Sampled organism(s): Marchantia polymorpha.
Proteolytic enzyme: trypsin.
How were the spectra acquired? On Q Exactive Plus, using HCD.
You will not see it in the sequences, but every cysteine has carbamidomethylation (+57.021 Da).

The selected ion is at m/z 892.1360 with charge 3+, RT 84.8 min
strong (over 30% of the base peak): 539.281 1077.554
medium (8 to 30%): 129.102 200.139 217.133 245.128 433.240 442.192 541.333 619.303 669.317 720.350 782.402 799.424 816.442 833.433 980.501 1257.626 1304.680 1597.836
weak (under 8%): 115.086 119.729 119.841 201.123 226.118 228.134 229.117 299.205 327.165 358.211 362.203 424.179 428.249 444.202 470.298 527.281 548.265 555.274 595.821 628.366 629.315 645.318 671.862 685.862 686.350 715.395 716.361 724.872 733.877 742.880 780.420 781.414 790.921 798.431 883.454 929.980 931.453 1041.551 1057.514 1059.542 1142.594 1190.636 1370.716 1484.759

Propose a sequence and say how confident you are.
AKVELSSTPQTDINLPFITADASGAK (0.99)

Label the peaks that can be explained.
y1-H2O = 129.10; b2 = 200.14; y2-NH3 = 201.12; internal PF-CO = 217.13; internal PQ = 226.12; internal IN = 228.13; internal VE = 229.12; internal PF = 245.13; b3 = 299.21; internal TPQ = 327.17; internal LPF = 358.21; y4 = 362.20; b4 = 428.25; y5 = 433.24; internal PQTD = 442.19; internal KVEL = 470.30; y11++ = 539.28; b5 = 541.33; y6 = 548.27; internal PQTDI = 555.27; y12++ = 595.82; y7 = 619.30; b6 = 628.37; b12++ = 629.32; internal PFITAD = 645.32; internal PQTDIN = 669.32; b13++ = 685.86; b7 = 715.40; y8 = 720.35; b14-H2O++ = 733.88; b14++ = 742.88; b8-H2O = 798.43; b15++ = 799.42; b8 = 816.44; y9 = 833.43; y18++ = 929.98; y10 = 980.50; b10 = 1041.55; y11-H2O = 1059.54; y11 = 1077.55; b11 = 1142.59; y12 = 1190.64; b12 = 1257.63; y13 = 1304.68; b13 = 1370.72; b14 = 1484.76; b15 = 1597.84

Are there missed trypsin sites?
The number of missed sites is 1: after K2.

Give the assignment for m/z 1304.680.
The peak at m/z 1304.680 belongs to y13, i.e. the last 13 residues (NLPFITADASGAK), charge 1+.

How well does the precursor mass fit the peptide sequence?
By calculation the m/z is 892.1360, which means an error of 0.0 ppm.